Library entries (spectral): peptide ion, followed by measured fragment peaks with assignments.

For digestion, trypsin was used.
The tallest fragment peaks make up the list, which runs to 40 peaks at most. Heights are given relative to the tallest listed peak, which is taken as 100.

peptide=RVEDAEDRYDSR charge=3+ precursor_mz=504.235
136.076 -> I=8 [imm Y]
157.108 -> I=5 [y1-H2O]
158.092 -> I=6 [y1-NH3]
167.056 -> I=5
169.134 -> I=5
173.128 -> I=5
175.119 -> I=11 [y1]
211.155 -> I=4
245.124 -> I=7 [y2-NH3]
255.109 -> I=4
262.151 -> I=100 [y2]
299.062 -> I=9
302.020 -> I=5
346.010 -> I=6
348.675 -> I=15 [y5^2]
348.859 -> I=5
366.870 -> I=28
377.178 -> I=5 [y3]
385.220 -> I=5 [b3]
406.189 -> I=18 [y6^2]
435.198 -> I=6 [internal DRY]
483.219 -> I=7 [b4-NH3]
484.549 -> I=4
486.228 -> I=7 [b8^2]
487.251 -> I=5
498.560 -> I=10 [prec-NH3^3]
500.247 -> I=30 [b4]
506.227 -> I=20 [y8^2]
540.242 -> I=6 [y4]
550.226 -> I=10 [internal DRYD]
571.281 -> I=10 [b5]
589.284 -> I=8
616.761 -> I=7 [b10-NH3^2]
625.276 -> I=41 [b10^2]
672.334 -> I=6 [a6]
677.796 -> I=8 [y11^2]
700.327 -> I=9 [b6]
750.309 -> I=10
794.342 -> I=5 [y6-NH3]
815.355 -> I=9 [b7]
How sure: very strong, 99%

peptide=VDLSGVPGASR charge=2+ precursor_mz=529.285
120.081 -> I=24
127.087 -> I=31
129.102 -> I=43
136.076 -> I=20
147.113 -> I=9
157.097 -> I=8
157.134 -> I=50
158.092 -> I=13 [y1-NH3]
169.097 -> I=9
173.129 -> I=15
175.119 -> I=69 [y1]
183.149 -> I=8
185.128 -> I=25
186.087 -> I=11
187.108 -> I=16 [a2]
199.181 -> I=14
200.103 -> I=9
201.123 -> I=20
215.103 -> I=27 [b2]
226.119 -> I=12 [internal PGA]
227.176 -> I=9
240.135 -> I=10
243.655 -> I=14
244.165 -> I=15
338.184 -> I=11
427.249 -> I=27
430.279 -> I=13
469.277 -> I=12
470.232 -> I=13 [y5-NH3]
486.305 -> I=57
487.259 -> I=100 [y5]
599.388 -> I=9
643.352 -> I=30 [y7]
686.419 -> I=14
730.384 -> I=49 [y8]
743.441 -> I=62
843.471 -> I=16 [y9]
854.477 -> I=17
871.500 -> I=21
958.495 -> I=11 [y10]
How sure: very strong, 99%

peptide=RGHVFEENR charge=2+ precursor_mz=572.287
120.081 -> I=9 [imm F]
129.102 -> I=8
157.108 -> I=17 [y1-H2O]
158.092 -> I=13 [y1-NH3]
169.109 -> I=8
175.119 -> I=57 [y1]
195.088 -> I=8 [internal GH]
197.103 -> I=17 [b2-NH3]
255.108 -> I=7
272.135 -> I=23 [y2-NH3]
285.157 -> I=9
289.162 -> I=73 [y2]
334.162 -> I=8 [b3-NH3]
351.189 -> I=9 [b3]
363.688 -> I=9 [b6^2]
418.204 -> I=18 [y3]
422.262 -> I=11 [a4]
433.230 -> I=6 [b4-NH3]
450.257 -> I=17 [b4]
465.725 -> I=6 [y7^2]
551.797 -> I=19
555.258 -> I=12
563.280 -> I=8 [prec-H2O^2]
563.774 -> I=100 [prec-NH3^2]
569.332 -> I=6 [a5]
597.326 -> I=10 [b5]
694.315 -> I=20 [y5]
698.373 -> I=9 [a6]
709.342 -> I=6 [b6-NH3]
726.369 -> I=21 [b6]
793.383 -> I=16 [y6]
827.416 -> I=19 [a7]
838.381 -> I=8 [b7-NH3]
855.410 -> I=30 [b7]
930.442 -> I=15 [y7]
952.432 -> I=6 [b8-NH3]
969.453 -> I=14 [b8]
970.447 -> I=14 [y8-NH3]
987.464 -> I=29 [y8]
1084.512 -> I=8
How sure: very strong, 99%

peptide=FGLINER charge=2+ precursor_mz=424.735
120.081 -> I=97 [imm F]
120.089 -> I=3
136.075 -> I=3
143.117 -> I=4
158.092 -> I=4 [y1-NH3]
175.087 -> I=6
175.119 -> I=25 [y1]
177.102 -> I=8 [a2]
199.180 -> I=7
201.123 -> I=3
205.097 -> I=12 [b2]
217.096 -> I=4
235.107 -> I=57
245.092 -> I=4
245.931 -> I=6
251.066 -> I=3
252.890 -> I=3
254.160 -> I=4
255.146 -> I=5
263.103 -> I=10
267.880 -> I=5
272.171 -> I=100
284.881 -> I=4
302.020 -> I=22
304.160 -> I=3 [y2]
312.038 -> I=4
327.882 -> I=6
345.856 -> I=15
346.010 -> I=5
346.855 -> I=4
347.004 -> I=6
363.858 -> I=4
364.853 -> I=3
396.120 -> I=4
401.177 -> I=6 [y3-NH3]
418.204 -> I=15 [y3]
531.288 -> I=26 [y4]
587.314 -> I=5
644.371 -> I=13 [y5]
701.393 -> I=38 [y6]
How sure: very strong, 99%

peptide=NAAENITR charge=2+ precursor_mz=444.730
127.087 -> I=2
136.076 -> I=6
141.066 -> I=8
143.082 -> I=1
149.045 -> I=11
153.065 -> I=2
158.092 -> I=23 [a2]
167.055 -> I=21
169.061 -> I=2 [b2-NH3]
173.092 -> I=1
175.119 -> I=9 [y1]
186.087 -> I=11 [b2]
198.087 -> I=2
201.087 -> I=2
215.139 -> I=3
223.068 -> I=4
225.043 -> I=8
240.097 -> I=3 [b3-NH3]
240.170 -> I=2
257.124 -> I=3 [b3]
259.140 -> I=3 [y2-NH3]
272.171 -> I=3
276.166 -> I=5 [y2]
315.130 -> I=3 [internal AEN]
324.986 -> I=4
341.017 -> I=11
342.997 -> I=6
359.028 -> I=100
389.251 -> I=3 [y3]
392.702 -> I=2
486.267 -> I=2 [y4-NH3]
503.292 -> I=10 [y4]
604.303 -> I=2
614.325 -> I=3 [y5-H2O]
615.316 -> I=2
632.335 -> I=15 [y5]
644.332 -> I=2
703.372 -> I=24 [y6]
774.409 -> I=4 [y7]
784.393 -> I=9
How sure: very strong, 99%

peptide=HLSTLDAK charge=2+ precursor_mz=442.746
120.081 -> I=31
129.102 -> I=62 [y1-H2O]
130.050 -> I=8
130.086 -> I=33 [y1-NH3]
136.076 -> I=100
138.066 -> I=10
147.076 -> I=8
147.113 -> I=42 [y1]
175.119 -> I=37
178.134 -> I=15
189.087 -> I=7 [internal ST]
191.118 -> I=6
197.128 -> I=8 [internal TL-H2O]
200.139 -> I=15 [y2-H2O]
201.124 -> I=8 [y2-NH3]
206.130 -> I=6
215.139 -> I=26 [internal TL]
218.150 -> I=84 [y2]
223.155 -> I=91 [a2]
235.119 -> I=6
251.150 -> I=87 [b2]
255.145 -> I=7
266.124 -> I=6
272.171 -> I=23
283.144 -> I=13
284.163 -> I=10
290.162 -> I=9
333.177 -> I=17 [y3]
338.182 -> I=6 [b3]
409.231 -> I=12
417.197 -> I=8 [internal STLD]
433.747 -> I=7
439.230 -> I=8 [b4]
446.261 -> I=6 [y4]
480.267 -> I=20
634.340 -> I=27 [y6]
643.331 -> I=26
667.340 -> I=20 [b6]
709.395 -> I=5
747.424 -> I=15 [y7]
How sure: very strong, 99%